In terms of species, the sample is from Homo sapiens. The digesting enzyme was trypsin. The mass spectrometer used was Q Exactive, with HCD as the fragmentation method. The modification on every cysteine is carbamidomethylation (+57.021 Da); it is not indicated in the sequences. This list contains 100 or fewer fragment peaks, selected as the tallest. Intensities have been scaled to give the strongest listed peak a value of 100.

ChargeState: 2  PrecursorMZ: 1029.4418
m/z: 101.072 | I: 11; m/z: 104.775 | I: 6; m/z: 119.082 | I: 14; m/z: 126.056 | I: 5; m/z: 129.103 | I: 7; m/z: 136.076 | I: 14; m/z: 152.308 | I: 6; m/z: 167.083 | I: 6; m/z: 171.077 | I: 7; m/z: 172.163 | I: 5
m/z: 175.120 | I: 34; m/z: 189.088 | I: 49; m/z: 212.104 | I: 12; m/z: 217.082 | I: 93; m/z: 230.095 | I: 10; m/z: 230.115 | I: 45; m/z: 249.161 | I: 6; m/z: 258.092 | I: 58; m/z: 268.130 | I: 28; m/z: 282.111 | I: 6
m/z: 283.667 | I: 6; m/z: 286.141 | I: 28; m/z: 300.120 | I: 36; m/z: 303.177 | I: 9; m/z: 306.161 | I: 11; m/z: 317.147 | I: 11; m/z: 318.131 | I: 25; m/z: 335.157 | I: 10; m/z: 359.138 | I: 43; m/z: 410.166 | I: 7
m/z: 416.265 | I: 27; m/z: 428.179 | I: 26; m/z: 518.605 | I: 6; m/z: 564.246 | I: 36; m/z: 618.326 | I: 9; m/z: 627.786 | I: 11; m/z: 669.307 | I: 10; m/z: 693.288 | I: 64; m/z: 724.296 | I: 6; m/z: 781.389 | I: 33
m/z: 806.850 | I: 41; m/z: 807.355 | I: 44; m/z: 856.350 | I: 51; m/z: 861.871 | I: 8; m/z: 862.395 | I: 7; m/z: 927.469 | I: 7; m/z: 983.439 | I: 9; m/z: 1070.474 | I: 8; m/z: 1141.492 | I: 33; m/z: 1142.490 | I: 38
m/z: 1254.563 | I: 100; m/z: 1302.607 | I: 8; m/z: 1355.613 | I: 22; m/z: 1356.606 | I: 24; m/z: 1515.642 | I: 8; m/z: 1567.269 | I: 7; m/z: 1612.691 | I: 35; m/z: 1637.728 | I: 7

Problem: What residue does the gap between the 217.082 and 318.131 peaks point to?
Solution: That is a gap of 101.049, so it matches threonine (T) (residue mass 101.048).

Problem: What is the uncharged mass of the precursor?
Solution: The neutral mass is 2056.869 Da, from (m/z − 1.00728) × 2.

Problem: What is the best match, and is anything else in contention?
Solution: SETQPCTPSSSDYSDLQR - near certain, 99%

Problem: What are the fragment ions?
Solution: {"immonium Q": 101.072, "immonium Y": 136.076, "y1": 175.120, "a2": 189.088, "TQ-H2O internal": 212.104, "b2": 217.082, "PC-CO internal": 230.095, "TQ internal": 230.115, "PC internal": 258.092, "TPS-H2O internal": 268.130, "TPS internal": 286.141, "b3-H2O": 300.120, "y2": 303.177, "b3": 318.131, "PCT internal": 359.138, "y3": 416.265, "b4-H2O": 428.179, "y5": 618.326, "y11(2+)": 627.786, "y12-H2O(2+)": 669.307, "y6": 781.389, "y14(2+)": 806.850, "y14(2+) iso1": 807.355, "y15-H2O(2+)": 861.871, "y8": 983.439, "y9": 1070.474, "y11": 1254.563, "y12": 1355.613, "y12 iso1": 1356.606, "y13": 1515.642, "y14": 1612.691}

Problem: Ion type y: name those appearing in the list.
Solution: y1, y2, y3, y5, y6, y8, y9, y11, y12, y13 and y14.

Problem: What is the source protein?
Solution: Vasodilator-stimulated phosphoprotein (VASP, P50552), residues 329 to 346.

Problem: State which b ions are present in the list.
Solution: b2 and b3.

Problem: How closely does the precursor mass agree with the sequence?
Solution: A theoretical m/z of 1029.4395 puts the error at +2.3 ppm.